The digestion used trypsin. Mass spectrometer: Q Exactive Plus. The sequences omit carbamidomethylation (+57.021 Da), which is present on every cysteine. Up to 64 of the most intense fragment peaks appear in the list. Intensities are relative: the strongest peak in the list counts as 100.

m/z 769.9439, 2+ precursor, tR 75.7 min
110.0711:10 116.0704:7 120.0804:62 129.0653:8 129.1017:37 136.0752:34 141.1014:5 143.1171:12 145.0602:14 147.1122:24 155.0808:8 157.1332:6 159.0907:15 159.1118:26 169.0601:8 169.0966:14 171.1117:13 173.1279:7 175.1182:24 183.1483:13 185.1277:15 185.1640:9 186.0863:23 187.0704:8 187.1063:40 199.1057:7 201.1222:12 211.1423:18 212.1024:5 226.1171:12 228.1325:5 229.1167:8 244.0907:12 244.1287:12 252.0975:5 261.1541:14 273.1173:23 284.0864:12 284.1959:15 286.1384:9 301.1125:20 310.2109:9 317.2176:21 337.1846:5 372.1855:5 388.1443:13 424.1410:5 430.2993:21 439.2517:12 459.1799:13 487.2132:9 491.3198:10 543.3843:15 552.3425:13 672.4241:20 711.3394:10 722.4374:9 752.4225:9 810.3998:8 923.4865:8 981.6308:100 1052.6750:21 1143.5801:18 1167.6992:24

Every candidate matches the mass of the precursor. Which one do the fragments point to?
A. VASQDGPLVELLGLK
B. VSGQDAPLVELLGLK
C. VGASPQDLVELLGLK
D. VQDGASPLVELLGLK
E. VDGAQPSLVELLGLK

The peptide is VSGQDAPLVELLGLK (B). Number of matched b and y ions: 8 for A, 13 for B, 6 for C, 8 for D and 5 for E.

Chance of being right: 99%
Interpreted peaks: 981.6308 [y9], 187.1063 [b2], 129.1017 [y1-18], 159.1118 [a2], 1167.6992 [y11], 147.1122 [y1], 273.1173 [internal SGQ], 430.2993 [y4], 317.2176 [y3], 1052.6750 [y10], 672.4241 [y6], 301.1125 [internal GQD], 543.3843 [y5], 284.1959 [internal LLG], 169.0966 [b2-18], 388.1443 [internal SGQD], 226.1171 [b3-18], 439.2517 [internal PLVE], 244.1287 [b3], 491.3198 [y9^2], 310.2109 [internal PLV], 487.2132 [b5], 372.1855 [b4]